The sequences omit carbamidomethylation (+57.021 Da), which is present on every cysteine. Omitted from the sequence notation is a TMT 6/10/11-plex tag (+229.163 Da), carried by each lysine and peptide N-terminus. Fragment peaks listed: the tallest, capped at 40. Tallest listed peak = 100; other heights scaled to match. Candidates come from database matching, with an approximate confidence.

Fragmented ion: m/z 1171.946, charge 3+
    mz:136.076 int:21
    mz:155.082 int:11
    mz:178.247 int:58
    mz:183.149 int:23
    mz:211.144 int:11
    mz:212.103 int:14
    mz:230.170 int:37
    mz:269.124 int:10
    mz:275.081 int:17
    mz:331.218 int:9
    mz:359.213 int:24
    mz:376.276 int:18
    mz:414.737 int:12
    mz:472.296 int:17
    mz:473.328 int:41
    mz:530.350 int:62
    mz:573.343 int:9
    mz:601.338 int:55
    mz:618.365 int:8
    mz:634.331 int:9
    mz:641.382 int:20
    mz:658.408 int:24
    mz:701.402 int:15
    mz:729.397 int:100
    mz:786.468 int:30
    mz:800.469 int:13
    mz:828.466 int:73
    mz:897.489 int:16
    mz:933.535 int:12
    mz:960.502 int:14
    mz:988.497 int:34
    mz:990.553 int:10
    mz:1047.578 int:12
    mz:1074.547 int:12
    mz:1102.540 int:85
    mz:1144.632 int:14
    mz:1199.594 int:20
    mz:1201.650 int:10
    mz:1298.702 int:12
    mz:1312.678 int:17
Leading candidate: ELEQVCNPIISGLYQGAGGPGPGGFGAQGPK (99%)
PTMs: only the fixed ones; Formula: C150[13C]8H247N39[15N]2O47S; Calculated mass: 3512.8128 Da; Bond coverage: 20 of 30; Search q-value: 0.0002; Protein: Heat shock 70 kDa protein 1A (HSPA1A, P0DMV8); Protein positions: 598-628; Precursor neutral mass: 3512.816 Da; Residues whose order the peaks leave open: I10-G19, G26-A27
Marked peaks:
imm(Y): 136.076
int. GP: 155.082
int. PI-CO: 183.149
int. PI: 211.144
int. NP: 212.103
tag ion: 230.170
int. GGPG: 269.124
int. CN: 275.081
a1: 331.218
b1: 359.213
y1: 376.276
b2: 472.296
y2: 473.328
y3: 530.350
a3: 573.343
b3: 601.338
y4-NH3: 641.382
y4: 658.408
a4: 701.402
b4: 729.397
y6: 786.468
a5: 800.469
b5: 828.466
y7: 933.535
a6: 960.502
b6: 988.497
y8: 990.553
y9: 1047.578
a7: 1074.547
b7: 1102.540
y10: 1144.632
b8: 1199.594
y11: 1201.650
y12: 1298.702
b9: 1312.678

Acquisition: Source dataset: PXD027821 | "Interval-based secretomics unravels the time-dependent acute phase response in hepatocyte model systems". This one is from Homo sapiens. Conditions of this sample: material: secretome (cell culture supernatant). The digestion used trypsin. Acquisition instrument: Q Exactive.